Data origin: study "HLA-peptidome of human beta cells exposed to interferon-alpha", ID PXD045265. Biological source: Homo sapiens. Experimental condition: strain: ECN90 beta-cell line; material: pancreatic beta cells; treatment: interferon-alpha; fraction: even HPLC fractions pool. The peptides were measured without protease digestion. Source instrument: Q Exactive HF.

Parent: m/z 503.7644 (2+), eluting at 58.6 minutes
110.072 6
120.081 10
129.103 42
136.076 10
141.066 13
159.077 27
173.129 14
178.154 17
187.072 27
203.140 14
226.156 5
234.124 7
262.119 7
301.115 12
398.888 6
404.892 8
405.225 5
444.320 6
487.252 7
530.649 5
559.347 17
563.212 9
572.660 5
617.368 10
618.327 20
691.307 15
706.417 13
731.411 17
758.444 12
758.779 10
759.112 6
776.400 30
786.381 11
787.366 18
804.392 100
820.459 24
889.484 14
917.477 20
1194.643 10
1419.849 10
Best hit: GENFDKLLA
Certainty: near certain
Not ruled out: none
Theoretical neutral mass: 1005.5131 Da | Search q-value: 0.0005 | Taxon: Homo sapiens | Order not fixed by the main ion series: G1-E2
Annotated peaks:
mz,ion
120.08,imm. F
159.08,a2
187.07,b2
203.14,y2
234.12,internal NF-CO
262.12,internal NF
301.12,b3
444.32,y4
559.35,y5
563.21,b5
691.31,b6
706.42,y6
776.40,a7
786.38,b7-H2O
787.37,b7-NH3
804.39,b7
820.46,y7
889.48,a8
917.48,b8